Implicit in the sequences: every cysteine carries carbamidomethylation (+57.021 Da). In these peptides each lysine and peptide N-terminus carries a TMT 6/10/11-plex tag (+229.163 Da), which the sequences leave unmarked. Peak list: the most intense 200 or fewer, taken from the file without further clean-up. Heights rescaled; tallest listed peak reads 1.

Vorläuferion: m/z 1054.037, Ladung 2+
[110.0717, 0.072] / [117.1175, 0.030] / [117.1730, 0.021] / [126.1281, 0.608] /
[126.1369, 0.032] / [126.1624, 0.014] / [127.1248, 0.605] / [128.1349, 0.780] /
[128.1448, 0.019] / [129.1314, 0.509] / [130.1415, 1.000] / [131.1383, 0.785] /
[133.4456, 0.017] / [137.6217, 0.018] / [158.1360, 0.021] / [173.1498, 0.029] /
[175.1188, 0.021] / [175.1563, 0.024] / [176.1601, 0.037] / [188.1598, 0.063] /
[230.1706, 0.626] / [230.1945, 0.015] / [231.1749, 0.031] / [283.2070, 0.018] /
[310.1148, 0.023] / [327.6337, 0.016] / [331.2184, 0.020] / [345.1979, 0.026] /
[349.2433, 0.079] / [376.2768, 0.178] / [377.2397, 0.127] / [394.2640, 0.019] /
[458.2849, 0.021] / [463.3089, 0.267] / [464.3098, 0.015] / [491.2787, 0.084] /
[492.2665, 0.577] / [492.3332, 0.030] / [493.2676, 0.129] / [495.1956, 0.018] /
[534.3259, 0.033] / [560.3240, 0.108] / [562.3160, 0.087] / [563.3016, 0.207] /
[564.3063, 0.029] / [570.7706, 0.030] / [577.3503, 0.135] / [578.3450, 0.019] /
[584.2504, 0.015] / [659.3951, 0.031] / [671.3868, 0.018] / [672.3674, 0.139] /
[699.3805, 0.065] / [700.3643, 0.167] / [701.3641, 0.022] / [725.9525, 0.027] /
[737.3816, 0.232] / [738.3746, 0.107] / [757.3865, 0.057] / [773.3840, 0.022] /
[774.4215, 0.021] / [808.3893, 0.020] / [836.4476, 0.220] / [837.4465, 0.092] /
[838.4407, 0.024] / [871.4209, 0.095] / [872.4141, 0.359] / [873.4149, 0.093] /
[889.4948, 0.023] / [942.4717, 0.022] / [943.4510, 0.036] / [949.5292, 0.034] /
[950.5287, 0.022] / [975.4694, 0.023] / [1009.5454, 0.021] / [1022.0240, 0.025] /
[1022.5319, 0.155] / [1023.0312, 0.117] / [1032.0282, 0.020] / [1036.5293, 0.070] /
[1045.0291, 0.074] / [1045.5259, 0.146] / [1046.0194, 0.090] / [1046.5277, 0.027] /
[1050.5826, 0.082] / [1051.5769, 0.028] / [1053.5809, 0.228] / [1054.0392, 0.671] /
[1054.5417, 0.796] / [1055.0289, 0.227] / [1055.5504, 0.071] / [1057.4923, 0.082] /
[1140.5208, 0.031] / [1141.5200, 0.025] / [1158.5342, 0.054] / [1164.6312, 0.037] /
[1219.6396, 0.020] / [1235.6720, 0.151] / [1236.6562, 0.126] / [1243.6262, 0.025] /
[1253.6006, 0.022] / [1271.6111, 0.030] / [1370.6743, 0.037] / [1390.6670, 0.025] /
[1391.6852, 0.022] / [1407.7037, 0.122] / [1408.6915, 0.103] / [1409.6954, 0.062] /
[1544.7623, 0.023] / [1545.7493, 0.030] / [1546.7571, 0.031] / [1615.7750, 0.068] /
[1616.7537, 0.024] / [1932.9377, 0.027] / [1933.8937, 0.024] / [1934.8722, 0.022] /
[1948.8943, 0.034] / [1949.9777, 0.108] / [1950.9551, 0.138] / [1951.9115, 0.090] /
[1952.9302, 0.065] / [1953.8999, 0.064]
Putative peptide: FN[Deamidated]AHGDANTIVCNSK (strong)
Formula: C84[13C]8H145N23[15N]2O29S
Calculated monoisotopic mass: 2106.0570 Da
Intensity explained: 78%
Bond coverage: 14 of 14
Order taken from the database: none
Annotation: y1 +K = 376.2768; y2 +S = 463.3089; y3 +N = 577.3503; y4 +C = 737.3816; y5 +V = 836.4476; y6 +I = 949.5292; y7 +T = 1050.5826; y8 +N = 1164.6312; y9 +A = 1235.6720; y11 +GD = 1407.7037; y12 +H = 1544.7623; y13 +A = 1615.7750; b1 +F = 377.2397; b2 +N[Deamidated] = 492.2665; b3 +A = 563.3016; b4 +H = 700.3643; b5 +G = 757.3865; b6 +D = 872.4141; b7 +A = 943.4510; b8 +N = 1057.4923; b9 +T = 1158.5342; b10 +I = 1271.6111; b11 +V = 1370.6743; y3-NH3 = 560.3240; y11-NH3 = 1390.6670; b9-H2O = 1140.5208; b9-H2O(2+) = 570.7706; b10-H2O = 1253.6006; a1 = 349.2433; a4 = 672.3674; a10 = 1243.6262; parent-H2O(2+) = 1045.0291; parent-NH3(2+) = 1045.5259; parent(2+) = 1054.0392; internal-HGD = 310.1148; immonium H = 110.0717; cleaved tag = 230.1706; tag reporter = 126.1281; tag reporter = 126.1369; tag reporter = 127.1248; tag reporter = 128.1349; tag reporter = 129.1314; tag reporter = 130.1415; tag reporter = 131.1383; cleaved tag isotope = 231.1749; y2 isotope = 464.3098; b2 isotope = 493.2676; b3 isotope = 564.3063; b4 isotope = 701.3641; y5 isotope = 837.4465; b6 isotope = 873.4149; y6 isotope = 950.5287; parent-NH3(2+) isotope = 1046.0194; parent-NH3(2+) 2nd isotope = 1046.5277; y7 isotope = 1051.5769; parent(2+) isotope = 1054.5417; b9-H2O isotope = 1141.5200

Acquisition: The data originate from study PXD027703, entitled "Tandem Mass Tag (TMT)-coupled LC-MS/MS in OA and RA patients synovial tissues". The analysed material came from Homo sapiens. Recorded for this sample: run type: fraction series; material: synovial tissue; mixed groups: rheumatoid arthritis pools and osteoarthritis pools; extract: high pH reversed-phase peptide fraction. The proteins underwent trypsin digestion. The spectra come from Q Exactive, and fragmentation was by HCD.